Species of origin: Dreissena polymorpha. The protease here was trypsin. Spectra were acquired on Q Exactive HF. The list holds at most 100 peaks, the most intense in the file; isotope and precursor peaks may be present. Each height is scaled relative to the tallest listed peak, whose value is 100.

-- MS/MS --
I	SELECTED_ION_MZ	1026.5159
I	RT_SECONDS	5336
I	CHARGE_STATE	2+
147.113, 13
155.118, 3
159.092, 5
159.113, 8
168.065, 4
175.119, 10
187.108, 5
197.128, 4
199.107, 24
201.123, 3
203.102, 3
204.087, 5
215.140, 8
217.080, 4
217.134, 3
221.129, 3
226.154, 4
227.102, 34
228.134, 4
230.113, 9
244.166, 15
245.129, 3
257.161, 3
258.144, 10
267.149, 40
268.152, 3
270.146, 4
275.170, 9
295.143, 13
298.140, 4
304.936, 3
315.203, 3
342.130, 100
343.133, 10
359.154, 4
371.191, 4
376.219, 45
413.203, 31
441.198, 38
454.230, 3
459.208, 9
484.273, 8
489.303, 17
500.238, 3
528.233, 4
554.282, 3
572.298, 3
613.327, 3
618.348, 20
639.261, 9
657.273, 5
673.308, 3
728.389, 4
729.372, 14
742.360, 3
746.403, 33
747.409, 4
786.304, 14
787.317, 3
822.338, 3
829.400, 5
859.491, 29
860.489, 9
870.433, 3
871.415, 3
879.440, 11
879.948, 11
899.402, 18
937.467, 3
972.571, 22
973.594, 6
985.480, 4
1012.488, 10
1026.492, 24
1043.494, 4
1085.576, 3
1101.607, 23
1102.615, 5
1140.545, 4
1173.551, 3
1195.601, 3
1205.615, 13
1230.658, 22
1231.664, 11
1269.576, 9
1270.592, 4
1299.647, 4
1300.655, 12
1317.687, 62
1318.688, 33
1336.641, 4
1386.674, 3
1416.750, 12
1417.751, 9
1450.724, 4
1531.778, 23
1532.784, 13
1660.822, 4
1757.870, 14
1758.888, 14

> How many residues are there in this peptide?
It has 17 residues.

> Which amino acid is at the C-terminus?
Lysine, K.

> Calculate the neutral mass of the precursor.
It comes to 2051.017 Da, via (m/z − 1.00728) × 2.

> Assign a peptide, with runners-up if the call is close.
- FFPEDVSEELIQEITQK, very high

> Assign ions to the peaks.
147.113 (y1) | 159.113 (VS-CO internal) | 187.108 (VS internal) | 197.128 (IT-H2O internal) | 199.107 (PE-CO internal) | 215.140 (IT internal) | 217.080 (SE internal) | 217.134 (FP-CO internal) | 227.102 (PE internal) | 230.113 (TQ internal) | 245.129 (FP internal) | 257.161 (y2-H2O) | 258.144 (y2-NH3) | 267.149 (a2) | 268.152 (a2 isotope) | 275.170 (y2) | 295.143 (b2) | 342.130 (PED internal) | 343.133 (PED internal isotope) | 371.191 (IQE internal) | 376.219 (y3) | 441.198 (PEDV internal) | 459.208 (SEEL internal) | 484.273 (ELIQ internal) | 489.303 (y4) | 528.233 (PEDVS internal) | 618.348 (y5) | 657.273 (PEDVSE internal) | 728.389 (y6-H2O) | 729.372 (y6-NH3) | 746.403 (y6) | 747.409 (y6 isotope) | 859.491 (y7) | 860.489 (y7 isotope) | 870.433 (y15-H2O++) | 879.440 (y15++) | 879.948 (y15++ isotope) | 972.571 (y8) | 1101.607 (y9) | 1102.615 (y9 isotope) | 1230.658 (y10) | 1231.664 (y10 isotope) | 1300.655 (y11-NH3) | 1317.687 (y11) | 1318.688 (y11 isotope) | 1416.750 (y12) | 1417.751 (y12 isotope) | 1531.778 (y13) | 1532.784 (y13 isotope) | 1660.822 (y14) | 1757.870 (y15) | 1758.888 (y15 isotope)